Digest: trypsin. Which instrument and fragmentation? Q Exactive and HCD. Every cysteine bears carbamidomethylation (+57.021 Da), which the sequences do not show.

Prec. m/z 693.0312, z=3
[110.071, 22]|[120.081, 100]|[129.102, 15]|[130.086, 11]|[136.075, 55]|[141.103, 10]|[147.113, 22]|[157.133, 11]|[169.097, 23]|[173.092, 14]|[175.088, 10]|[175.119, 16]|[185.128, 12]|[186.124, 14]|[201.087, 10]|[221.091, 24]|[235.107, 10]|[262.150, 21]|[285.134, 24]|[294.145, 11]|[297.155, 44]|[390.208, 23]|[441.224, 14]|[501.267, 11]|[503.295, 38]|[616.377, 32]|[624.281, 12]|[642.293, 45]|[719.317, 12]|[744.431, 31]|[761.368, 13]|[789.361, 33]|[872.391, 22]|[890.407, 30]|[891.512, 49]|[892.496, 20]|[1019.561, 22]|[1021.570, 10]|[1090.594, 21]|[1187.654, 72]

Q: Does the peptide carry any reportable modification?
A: Nope.

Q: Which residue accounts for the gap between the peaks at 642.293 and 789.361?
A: Gap of 147.068 observed, consistent with residue mass 147.068 for phenylalanine (F).

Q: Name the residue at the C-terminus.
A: The residue is arginine (R).

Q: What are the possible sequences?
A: HFGVSNFTPAQFQLLQSR, probability 90%

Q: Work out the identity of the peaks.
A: 110.071 imm(H); 120.081 imm(F); 141.103 internal PA-CO; 169.097 internal PA; 175.119 y1; 262.150 y2; 285.134 b2; 297.155 internal PAQ; 390.208 y3; 441.224 b4; 503.295 y4; 616.377 y5; 624.281 b6-H2O; 642.293 b6; 744.431 y6; 761.368 a7; 789.361 b7; 872.391 b8-H2O; 890.407 b8; 891.512 y7; 1019.561 y8; 1090.594 y9; 1187.654 y10

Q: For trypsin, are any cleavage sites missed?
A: Zero missed sites.

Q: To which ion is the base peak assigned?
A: At m/z 120.081: imm(F), corresponding to the immonium ion of phenylalanine.